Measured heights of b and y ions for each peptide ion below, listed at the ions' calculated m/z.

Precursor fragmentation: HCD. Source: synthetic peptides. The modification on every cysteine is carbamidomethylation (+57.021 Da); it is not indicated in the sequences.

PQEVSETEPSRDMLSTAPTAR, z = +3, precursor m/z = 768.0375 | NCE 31
-----
1103.026 | 2200 y(20)++
1038.997 | 10000 y(19)++
974.476 | 5000 y(18)++
947.498 | 600 y(9)
929.928 | 300 b(17)++
924.941 | 7202 y(17)++
881.425 | 1200 y(16)++
816.904 | 2600 y(15)++
816.457 | 200 y(8)
771.352 | 300 b(7)
766.380 | 1000 y(14)++
703.373 | 900 y(7)
701.859 | 4099 y(13)++
541.262 | 200 b(5)
515.294 | 200 y(5)
454.230 | 1100 b(4)
444.257 | 700 y(4)
355.161 | 3401 b(3)
226.119 | 4800 b(2)
175.119 | 1100 y(1)
-----

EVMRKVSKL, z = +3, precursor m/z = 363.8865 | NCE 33
-----
861.534 | 312 y(7)
830.455 | 3281 b(7)
743.423 | 625 b(6)
644.355 | 1562 b(5)
480.805 | 3281 y(8)++
479.779 | 10000 b(8)++
446.297 | 2188 y(4)
431.271 | 9375 y(7)++
372.215 | 469 b(6)++
347.229 | 6875 y(3)
260.197 | 5156 y(2)
229.118 | 625 b(2)
132.102 | 9219 y(1)
-----

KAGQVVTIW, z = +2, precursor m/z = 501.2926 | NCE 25
-----
797.488 | 10000 b(8)
684.404 | 3401 b(7)
583.356 | 1600 b(6)
484.288 | 600 b(5)
419.229 | 200 y(3)
342.706 | 600 b(7)++
318.181 | 1300 y(2)
205.097 | 7798 y(1)
-----

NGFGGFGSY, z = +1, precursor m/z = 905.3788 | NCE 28
-----
791.336 | 1714 y(8)
734.314 | 2571 y(7)
724.305 | 1714 b(8)
637.273 | 1000 b(7)
587.246 | 5571 y(6)
580.251 | 2000 b(6)
530.225 | 2571 y(5)
473.203 | 4285 y(4)
433.183 | 3428 b(5)
376.162 | 2715 b(4)
326.135 | 3572 y(3)
319.140 | 10000 b(3)
269.113 | 3999 y(2)
182.081 | 2428 y(1)
172.072 | 2571 b(2)
-----

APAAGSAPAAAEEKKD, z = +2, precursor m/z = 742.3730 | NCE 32
-----
1315.649 | 2700 y(14)
1244.612 | 2700 y(13)
1222.606 | 300 b(14)
1173.575 | 4900 y(12)
1116.553 | 1899 y(11)
1094.511 | 500 b(13)
1029.521 | 2200 y(10)
965.469 | 400 b(12)
958.484 | 9399 y(9)
861.431 | 500 y(8)
836.426 | 300 b(11)
790.394 | 900 y(7)
765.389 | 600 b(10)
719.357 | 1200 y(6)
706.854 | 5498 y(15)++
694.352 | 500 b(9)
675.854 | 1000 b(15)++
658.328 | 700 y(14)++
648.320 | 1000 y(5)
623.315 | 800 b(8)
622.810 | 1100 y(13)++
587.291 | 300 y(12)++
558.780 | 100 y(11)++
526.262 | 2800 b(7)
519.277 | 1300 y(4)
515.264 | 400 y(10)++
479.746 | 800 y(9)++
455.225 | 2300 b(6)
390.235 | 2100 y(3)
368.193 | 1400 b(5)
311.171 | 4399 b(4)
262.140 | 2800 y(2)
240.134 | 10000 b(3)
169.097 | 6602 b(2)
-----

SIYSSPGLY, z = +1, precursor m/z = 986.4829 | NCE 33
-----
692.325 | 200 b(7)
536.271 | 1000 y(5)
451.219 | 300 b(4)
449.239 | 10000 y(4)
364.187 | 1100 b(3)
352.187 | 600 y(3)
295.165 | 2000 y(2)
201.123 | 1801 b(2)
182.081 | 600 y(1)
-----

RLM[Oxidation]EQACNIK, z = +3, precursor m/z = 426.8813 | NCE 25
-----
1019.440 | 200 b(8)
862.409 | 500 y(7)
745.366 | 500 b(6)
733.366 | 900 y(6)
674.329 | 1801 b(5)
605.308 | 10000 y(5)
566.766 | 100 b(9)++
546.270 | 3601 b(4)
534.270 | 6001 y(4)
417.228 | 5698 b(3)
374.240 | 1200 y(3)
373.187 | 500 b(6)++
337.668 | 1400 b(5)++
303.157 | 600 y(5)++
273.639 | 1500 b(4)++
270.192 | 3401 b(2)
267.639 | 400 y(4)++
260.197 | 600 y(2)
209.118 | 3301 b(3)++
147.113 | 1100 y(1)
-----

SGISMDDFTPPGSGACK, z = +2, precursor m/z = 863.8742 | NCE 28
-----
1469.604 | 500 y(14)
1382.572 | 400 y(13)
1251.531 | 1200 y(12)
1136.504 | 800 y(11)
1021.477 | 600 y(10)
954.387 | 700 b(9)
874.409 | 1899 y(9)
853.340 | 200 b(8)
773.361 | 10000 y(8)
735.305 | 100 y(14)++
706.271 | 300 b(7)
676.308 | 1000 y(7)
591.244 | 300 b(6)
579.255 | 300 y(6)
522.234 | 200 y(5)
476.217 | 100 b(5)
435.202 | 400 y(4)
378.181 | 100 y(3)
345.177 | 600 b(4)
307.143 | 300 y(2)
258.145 | 500 b(3)
147.113 | 100 y(1)
-----

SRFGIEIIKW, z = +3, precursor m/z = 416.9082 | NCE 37
-----
803.441 | 100 b(7)
690.357 | 2800 b(6)
688.403 | 300 y(5)
561.314 | 3301 b(5)
559.360 | 400 y(4)
448.230 | 10000 b(4)
446.276 | 1300 y(3)
391.209 | 800 b(3)
333.192 | 5200 y(2)
280.184 | 100 y(4)++
244.140 | 1899 b(2)
205.097 | 800 y(1)
-----

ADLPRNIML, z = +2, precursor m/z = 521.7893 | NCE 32
-----
971.534 | 500 y(8)
911.477 | 3799 b(8)
856.507 | 1300 y(7)
780.436 | 9702 b(7)
743.423 | 10000 y(6)
667.352 | 6201 b(6)
646.370 | 400 y(5)
553.309 | 300 b(5)
390.722 | 600 b(7)++
372.215 | 200 y(6)++
334.180 | 800 b(6)++
300.155 | 500 b(3)
263.142 | 2200 y(2)
187.071 | 1400 b(2)
132.102 | 3000 y(1)
-----

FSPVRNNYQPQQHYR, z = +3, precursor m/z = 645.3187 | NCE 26
-----
1106.538 | 2222 b(9)
978.479 | 1111 b(8)
956.470 | 555 y(7)
893.940 | 1666 y(14)++
850.424 | 9443 y(13)++
828.411 | 10000 y(6)
801.898 | 555 y(12)++
603.300 | 1111 y(4)
553.773 | 1111 b(9)++
489.743 | 555 b(8)++
414.709 | 4443 y(6)++
235.108 | 2222 b(2)
-----

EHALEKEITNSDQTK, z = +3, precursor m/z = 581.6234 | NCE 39
-----
1163.590 | 308 y(10)
1035.495 | 2307 y(9)
906.453 | 2769 y(8)
837.410 | 308 b(7)
793.369 | 9229 y(7)
708.367 | 461 b(6)
692.321 | 4614 y(6)
582.299 | 1077 y(10)++
580.273 | 2307 b(5)
578.278 | 4460 y(5)
491.246 | 2153 y(4)
451.230 | 2307 b(4)
376.219 | 2307 y(3)
354.687 | 769 b(6)++
338.146 | 6309 b(3)
267.109 | 10000 b(2)
248.160 | 3845 y(2)
147.113 | 2769 y(1)
-----

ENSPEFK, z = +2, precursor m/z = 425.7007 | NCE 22
-----
721.352 | 700 y(6)
607.309 | 5098 y(5)
557.220 | 200 b(5)
520.277 | 10000 y(4)
423.224 | 2600 y(3)
361.179 | 300 y(6)++
331.125 | 300 b(3)
304.158 | 1600 y(5)++
294.181 | 5098 y(2)
260.642 | 1500 y(4)++
244.093 | 900 b(2)
147.113 | 2700 y(1)
-----